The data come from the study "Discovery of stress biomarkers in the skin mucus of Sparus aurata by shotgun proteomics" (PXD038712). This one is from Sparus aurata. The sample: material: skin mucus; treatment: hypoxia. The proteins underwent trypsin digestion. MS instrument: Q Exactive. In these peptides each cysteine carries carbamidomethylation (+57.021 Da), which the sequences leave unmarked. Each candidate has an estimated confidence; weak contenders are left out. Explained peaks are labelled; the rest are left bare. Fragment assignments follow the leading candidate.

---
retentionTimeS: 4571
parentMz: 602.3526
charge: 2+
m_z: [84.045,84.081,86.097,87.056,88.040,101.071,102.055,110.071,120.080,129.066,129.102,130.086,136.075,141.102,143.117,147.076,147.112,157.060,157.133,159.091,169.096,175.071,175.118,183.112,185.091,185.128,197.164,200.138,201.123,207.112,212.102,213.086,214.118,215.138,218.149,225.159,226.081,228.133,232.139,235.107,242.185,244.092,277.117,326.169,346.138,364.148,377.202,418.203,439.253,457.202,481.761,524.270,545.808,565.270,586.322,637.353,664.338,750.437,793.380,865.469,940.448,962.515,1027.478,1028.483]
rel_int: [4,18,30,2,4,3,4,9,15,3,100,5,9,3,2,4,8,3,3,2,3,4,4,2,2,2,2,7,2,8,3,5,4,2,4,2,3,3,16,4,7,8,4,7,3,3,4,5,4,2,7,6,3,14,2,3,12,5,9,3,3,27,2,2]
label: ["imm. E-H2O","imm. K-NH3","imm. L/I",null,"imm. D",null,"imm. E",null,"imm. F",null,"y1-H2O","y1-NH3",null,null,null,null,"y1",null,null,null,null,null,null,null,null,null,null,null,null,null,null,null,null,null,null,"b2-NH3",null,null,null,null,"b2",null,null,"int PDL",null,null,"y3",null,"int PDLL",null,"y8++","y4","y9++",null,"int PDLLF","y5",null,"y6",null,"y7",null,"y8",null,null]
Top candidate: LKPDLLFTEK (almost certain)
Modified residues: none | Molecular formula: C57H94N12O16 | Monoisotopic mass: 1202.6911 Da | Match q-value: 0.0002 | From protein: T-complex protein 1 subunit gamma (CCT3, A0A671URF2) | Location: 284-293 | Organism: Sparus aurata | Precursor neutral mass: 1202.691 Da